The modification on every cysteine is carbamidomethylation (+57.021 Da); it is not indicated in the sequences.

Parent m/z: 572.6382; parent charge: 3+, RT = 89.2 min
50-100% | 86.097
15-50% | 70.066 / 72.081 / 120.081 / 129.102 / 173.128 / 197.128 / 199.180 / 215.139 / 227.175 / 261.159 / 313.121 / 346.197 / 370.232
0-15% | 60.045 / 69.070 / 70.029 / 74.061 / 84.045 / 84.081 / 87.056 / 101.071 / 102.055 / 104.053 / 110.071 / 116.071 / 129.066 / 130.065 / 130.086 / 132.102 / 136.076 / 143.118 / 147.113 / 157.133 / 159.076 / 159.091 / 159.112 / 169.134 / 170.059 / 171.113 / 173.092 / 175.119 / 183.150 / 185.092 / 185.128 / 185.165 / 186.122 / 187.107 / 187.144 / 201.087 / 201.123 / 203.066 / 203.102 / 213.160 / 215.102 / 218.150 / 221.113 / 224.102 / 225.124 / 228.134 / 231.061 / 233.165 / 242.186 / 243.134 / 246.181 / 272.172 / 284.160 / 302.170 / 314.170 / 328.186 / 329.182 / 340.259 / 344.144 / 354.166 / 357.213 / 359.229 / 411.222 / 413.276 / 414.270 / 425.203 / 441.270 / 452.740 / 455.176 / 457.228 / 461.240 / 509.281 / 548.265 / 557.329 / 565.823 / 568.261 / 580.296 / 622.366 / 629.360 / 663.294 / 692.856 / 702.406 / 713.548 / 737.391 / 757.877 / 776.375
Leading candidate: EIDDLLIKLDGTENK (prob. 99%)
Modified residues: none; Calculated monoisotopic mass: 1714.8989 Da; Cleavages seen: 10 of 14; Measured neutral mass: 1714.893 Da
Annotated peaks:
y1++: 74.061
immonium E-H2O: 84.045
immonium K-NH3: 84.081
immonium L/I: 86.097
immonium N: 87.056
a1+: 102.055
y1-H2O+: 129.102
y1-NH3+: 130.086
y1+: 147.113
a2+: 215.139
b2-H2O+: 225.124
b2+: 243.134
y2+: 261.159
internal LLI: 340.259
internal IDD: 344.144
internal KLD: 357.213
y8++: 452.740
b4-H2O+: 455.176
internal IDDL: 457.228
y9++: 509.281
y5+: 548.265
y10++: 565.823
b5-H2O+: 568.261
y11++: 622.366
y6+: 663.294
y13++: 737.391
y7+: 776.375

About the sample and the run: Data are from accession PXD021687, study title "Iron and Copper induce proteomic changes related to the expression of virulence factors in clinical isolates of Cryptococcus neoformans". The sample is from Cryptococcus neoformans VNI. Recorded for this sample: strain: clinical isolate 2807 (VNI); material: cytoplasmic protein extract of yeast cells; medium: minimal medium. The enzyme used for digestion was trypsin. Which instrument? Q Exactive HF.